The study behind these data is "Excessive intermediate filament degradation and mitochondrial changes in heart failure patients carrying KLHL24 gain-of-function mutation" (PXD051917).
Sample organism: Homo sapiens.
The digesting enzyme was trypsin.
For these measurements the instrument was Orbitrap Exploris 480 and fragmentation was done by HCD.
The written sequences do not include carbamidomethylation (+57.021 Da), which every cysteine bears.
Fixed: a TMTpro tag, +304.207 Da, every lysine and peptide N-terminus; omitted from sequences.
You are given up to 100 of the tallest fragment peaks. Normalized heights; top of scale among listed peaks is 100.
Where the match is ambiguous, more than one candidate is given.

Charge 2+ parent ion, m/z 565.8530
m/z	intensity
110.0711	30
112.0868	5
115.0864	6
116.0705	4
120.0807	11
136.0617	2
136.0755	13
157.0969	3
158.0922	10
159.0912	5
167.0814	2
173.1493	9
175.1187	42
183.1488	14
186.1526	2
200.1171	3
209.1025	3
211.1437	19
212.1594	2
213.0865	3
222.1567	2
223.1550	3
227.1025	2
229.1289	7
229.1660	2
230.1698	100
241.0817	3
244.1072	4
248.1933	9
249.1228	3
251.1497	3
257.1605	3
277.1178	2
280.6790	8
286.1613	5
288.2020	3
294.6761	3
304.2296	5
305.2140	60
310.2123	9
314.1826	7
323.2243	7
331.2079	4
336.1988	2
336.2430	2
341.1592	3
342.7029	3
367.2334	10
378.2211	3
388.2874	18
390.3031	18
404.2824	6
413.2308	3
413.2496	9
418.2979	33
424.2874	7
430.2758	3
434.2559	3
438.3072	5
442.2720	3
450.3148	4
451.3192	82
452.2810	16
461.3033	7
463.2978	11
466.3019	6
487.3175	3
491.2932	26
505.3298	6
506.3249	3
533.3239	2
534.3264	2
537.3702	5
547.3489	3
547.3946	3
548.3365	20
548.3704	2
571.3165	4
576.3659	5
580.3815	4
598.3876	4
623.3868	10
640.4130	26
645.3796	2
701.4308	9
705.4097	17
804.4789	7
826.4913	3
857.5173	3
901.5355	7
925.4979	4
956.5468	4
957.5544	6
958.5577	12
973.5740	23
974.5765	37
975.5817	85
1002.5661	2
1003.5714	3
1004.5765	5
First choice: WPIVGVR (prob. 0.98)
Mods: only the fixed ones | Calculated mass: 1129.6933 Da | Share of listed intensity explained: 22% | Backbone bonds with an ion: 5 of 6 | Protein match: Glycerol-3-phosphate dehydrogenase, mitochondrial (GPD2, P43304) | Residues: 519-525 | Protein's organism: Homo sapiens | Precursor neutral mass: 1129.691 Da | Order not fixed by the main ion series: P2-I3
What each peak is:
cleaved tag: 305.2140
y1: 175.1187
b1: 491.2932
y6: 640.4130
a1: 463.2978
y1-NH3: 158.0922
y6-NH3: 623.3868
y4-NH3: 413.2496
b3: 701.4308
y3-NH3: 314.1826
immonium W: 159.0912
immonium R-NH3: 112.0868
y3: 331.2079
y2-NH3: 257.1605
y4: 430.2758
b5: 857.5173